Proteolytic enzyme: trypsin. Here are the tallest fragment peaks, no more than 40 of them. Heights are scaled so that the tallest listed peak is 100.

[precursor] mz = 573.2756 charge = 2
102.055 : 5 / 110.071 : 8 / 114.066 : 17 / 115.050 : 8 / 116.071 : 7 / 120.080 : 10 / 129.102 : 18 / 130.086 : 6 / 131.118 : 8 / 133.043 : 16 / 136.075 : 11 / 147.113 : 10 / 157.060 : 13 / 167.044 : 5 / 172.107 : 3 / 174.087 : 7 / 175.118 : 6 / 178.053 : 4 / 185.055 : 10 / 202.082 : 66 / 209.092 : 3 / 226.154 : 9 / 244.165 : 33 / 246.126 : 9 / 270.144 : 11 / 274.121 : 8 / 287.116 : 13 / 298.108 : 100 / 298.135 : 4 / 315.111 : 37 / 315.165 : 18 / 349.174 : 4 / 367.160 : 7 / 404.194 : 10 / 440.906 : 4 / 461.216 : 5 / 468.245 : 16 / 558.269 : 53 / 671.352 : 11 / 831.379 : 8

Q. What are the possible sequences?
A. SNLC(cam)LPGC(cam)PK, very high

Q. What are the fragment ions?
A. 129.102 = y1-18; 130.086 = y1-17; 133.043 = immonium C(cam); 147.113 = y1; 174.087 = a2; 185.055 = b2-17; 202.082 = b2; 226.154 = y2-18; 244.165 = y2; 246.126 = internal-LC(cam)-28; 274.121 = internal-LC(cam); 298.135 = b3-17; 315.111 = internal-PGC(cam); 315.165 = b3; 404.194 = y3; 461.216 = y4; 558.269 = y5; 671.352 = y6; 831.379 = y7

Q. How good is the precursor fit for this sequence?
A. That is an error of -0.2 ppm, since the calculated m/z is 573.2757.

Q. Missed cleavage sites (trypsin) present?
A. None were missed.

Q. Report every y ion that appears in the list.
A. y1, y2, y3, y4, y5, y6 and y7.